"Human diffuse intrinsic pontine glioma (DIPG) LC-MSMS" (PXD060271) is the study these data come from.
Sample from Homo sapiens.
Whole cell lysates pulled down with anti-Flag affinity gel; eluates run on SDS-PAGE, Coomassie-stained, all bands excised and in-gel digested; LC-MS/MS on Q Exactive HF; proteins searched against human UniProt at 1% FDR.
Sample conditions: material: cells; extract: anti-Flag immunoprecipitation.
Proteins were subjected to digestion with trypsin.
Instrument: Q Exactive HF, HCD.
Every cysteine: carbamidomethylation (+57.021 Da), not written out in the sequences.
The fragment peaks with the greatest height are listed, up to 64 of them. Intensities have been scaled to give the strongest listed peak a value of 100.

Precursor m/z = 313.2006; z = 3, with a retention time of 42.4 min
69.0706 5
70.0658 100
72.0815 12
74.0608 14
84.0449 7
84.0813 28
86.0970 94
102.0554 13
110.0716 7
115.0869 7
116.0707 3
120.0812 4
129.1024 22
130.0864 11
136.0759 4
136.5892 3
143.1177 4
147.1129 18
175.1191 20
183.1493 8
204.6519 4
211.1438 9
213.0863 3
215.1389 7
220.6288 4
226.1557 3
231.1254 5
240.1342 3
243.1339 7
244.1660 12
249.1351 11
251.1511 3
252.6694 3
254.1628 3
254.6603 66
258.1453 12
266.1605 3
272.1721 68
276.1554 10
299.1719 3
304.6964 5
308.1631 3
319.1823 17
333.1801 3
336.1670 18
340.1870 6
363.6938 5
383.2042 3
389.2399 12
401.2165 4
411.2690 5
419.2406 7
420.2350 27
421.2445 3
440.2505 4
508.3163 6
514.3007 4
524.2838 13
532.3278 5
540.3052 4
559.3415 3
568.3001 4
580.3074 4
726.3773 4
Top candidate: KHLGLLEK
Match confidence: 98%
Other contenders: none found
PTMs: none; Matched intensity: 35%; Bond coverage: 5 of 7; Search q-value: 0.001; From protein: Probable U3 small nucleolar RNA-associated protein 11 (UTP11, Q9Y3A2); Location: 26-33; Species: Homo sapiens; Observed mass: 936.580 Da; Order not shown by the fragments: K1-H2, G4-L5
Labelled peaks: 74.0608 = y1^2, 84.0449 = immonium E-H2O, 84.0813 = immonium K-NH3, 86.0970 = immonium L/I, 102.0554 = immonium E, 110.0716 = immonium H, 129.1024 = y1-H2O, 130.0864 = y1-NH3, 147.1129 = y1, 249.1351 = b2-NH3, 258.1453 = y2-H2O, 266.1605 = b2, 276.1554 = y2, 389.2399 = y3, 419.2406 = b4-NH3, 532.3278 = b5-NH3, 559.3415 = y5